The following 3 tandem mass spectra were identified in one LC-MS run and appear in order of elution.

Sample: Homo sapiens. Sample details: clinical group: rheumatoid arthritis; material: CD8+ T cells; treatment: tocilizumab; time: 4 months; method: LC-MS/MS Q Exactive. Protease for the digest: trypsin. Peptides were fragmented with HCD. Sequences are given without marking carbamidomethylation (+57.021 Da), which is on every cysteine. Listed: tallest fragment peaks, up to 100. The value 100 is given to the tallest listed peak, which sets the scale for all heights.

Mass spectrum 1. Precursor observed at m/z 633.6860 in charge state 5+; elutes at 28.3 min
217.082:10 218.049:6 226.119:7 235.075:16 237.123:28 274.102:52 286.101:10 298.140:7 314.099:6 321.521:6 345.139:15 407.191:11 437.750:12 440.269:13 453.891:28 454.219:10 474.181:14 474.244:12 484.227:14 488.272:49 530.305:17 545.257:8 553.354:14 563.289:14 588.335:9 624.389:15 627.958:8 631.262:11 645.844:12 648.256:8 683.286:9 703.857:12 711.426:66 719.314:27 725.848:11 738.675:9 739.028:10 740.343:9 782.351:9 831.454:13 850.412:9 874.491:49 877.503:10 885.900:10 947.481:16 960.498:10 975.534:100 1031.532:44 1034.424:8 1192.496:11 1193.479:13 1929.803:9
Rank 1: TGDAESSEMQRPPPDCDDTVTYSALHKR at M+1
How sure: high
Also possible: n/a
Peaks accounted for: 217.082 = internal ES | 274.102 = b3 | 345.139 = b4 | 407.191 = internal PPPD | 437.750 = y7^2 | 440.269 = y3 | 474.181 = b5 | 488.272 = y8^2 | 553.354 = y4 | 588.335 = y10^2 | 624.389 = y5 | 645.844 = y11^2 | 648.256 = b7 | 711.426 = y6 | 874.491 = y7 | 975.534 = y8 | 1192.496 = b11

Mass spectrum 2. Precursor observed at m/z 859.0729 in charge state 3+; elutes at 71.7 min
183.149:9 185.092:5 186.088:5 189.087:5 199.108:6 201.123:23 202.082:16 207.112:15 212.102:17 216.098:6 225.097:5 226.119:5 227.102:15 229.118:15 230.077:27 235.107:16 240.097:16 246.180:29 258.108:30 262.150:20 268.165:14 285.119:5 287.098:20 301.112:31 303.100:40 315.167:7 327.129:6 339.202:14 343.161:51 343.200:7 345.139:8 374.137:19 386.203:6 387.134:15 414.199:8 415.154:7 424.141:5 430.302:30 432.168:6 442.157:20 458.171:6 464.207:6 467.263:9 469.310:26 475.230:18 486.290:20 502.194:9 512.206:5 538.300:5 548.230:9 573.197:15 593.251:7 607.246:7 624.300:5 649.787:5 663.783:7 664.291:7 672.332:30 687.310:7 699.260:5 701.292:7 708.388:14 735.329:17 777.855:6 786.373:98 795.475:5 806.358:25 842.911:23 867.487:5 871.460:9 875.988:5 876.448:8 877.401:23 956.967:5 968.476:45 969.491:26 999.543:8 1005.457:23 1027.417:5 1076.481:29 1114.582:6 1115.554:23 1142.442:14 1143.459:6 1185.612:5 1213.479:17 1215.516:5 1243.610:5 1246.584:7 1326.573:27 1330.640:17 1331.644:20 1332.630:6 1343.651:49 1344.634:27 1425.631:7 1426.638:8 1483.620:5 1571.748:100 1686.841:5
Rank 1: SSTSNANDIIPECADKYYDALVK at M+1
How sure: high
Also possible: n/a
Peaks accounted for: 246.180 = y2 | 258.108 = b3-18 | 301.112 = internal AND | 315.167 = internal ADK | 343.161 = internal NDI | 345.139 = b4-18 | 387.134 = internal PEC | 414.199 = internal ANDI | 415.154 = internal NAND | 430.302 = y4 | 442.157 = internal YYD | 458.171 = internal PECA | 548.230 = b6 | 573.197 = internal PECAD | 701.292 = internal PECADK | 708.388 = y6 | 777.855 = y13-17^2 | 786.373 = y13^2 | 842.911 = y14^2 | 871.460 = y7 | 956.967 = y16^2 | 999.543 = y8 | 1114.582 = y9 | 1185.612 = y10 | 1571.748 = y13

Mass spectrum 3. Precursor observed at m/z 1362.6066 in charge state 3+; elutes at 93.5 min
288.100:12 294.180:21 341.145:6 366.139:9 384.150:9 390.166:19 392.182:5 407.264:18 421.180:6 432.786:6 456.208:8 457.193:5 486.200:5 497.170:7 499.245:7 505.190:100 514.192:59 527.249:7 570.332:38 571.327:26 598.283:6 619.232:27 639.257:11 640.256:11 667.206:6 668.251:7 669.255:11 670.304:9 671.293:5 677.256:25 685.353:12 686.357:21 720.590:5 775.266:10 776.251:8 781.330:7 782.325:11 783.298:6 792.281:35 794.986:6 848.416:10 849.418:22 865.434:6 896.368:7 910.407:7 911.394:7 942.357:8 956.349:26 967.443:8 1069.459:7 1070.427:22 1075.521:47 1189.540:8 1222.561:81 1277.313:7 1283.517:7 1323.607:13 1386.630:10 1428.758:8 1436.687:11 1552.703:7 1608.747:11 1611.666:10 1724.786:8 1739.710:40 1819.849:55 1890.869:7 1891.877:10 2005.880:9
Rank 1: KEPDAEPAEGEEEEAQPAATDAPNGDLTPEMILSMMDR at M+1
How sure: high
Also possible: n/a
Peaks accounted for: 384.150 = internal PNGD | 421.180 = y3 | 456.208 = internal PAATD | 598.283 = internal PNGDLT | 639.257 = y5 | 640.256 = y5+i | 670.304 = b6 | 848.416 = y7-17 | 849.418 = y7-17+i | 865.434 = y7 | 910.407 = y16^2 | 967.443 = b9 | 1222.561 = y10 | 1323.607 = y11 | 1436.687 = y12 | 1608.747 = y14 | 1611.666 = b15 | 1739.710 = b16 | 1819.849 = y16 | 1890.869 = y17 | 1891.877 = y17+i | 2005.880 = y18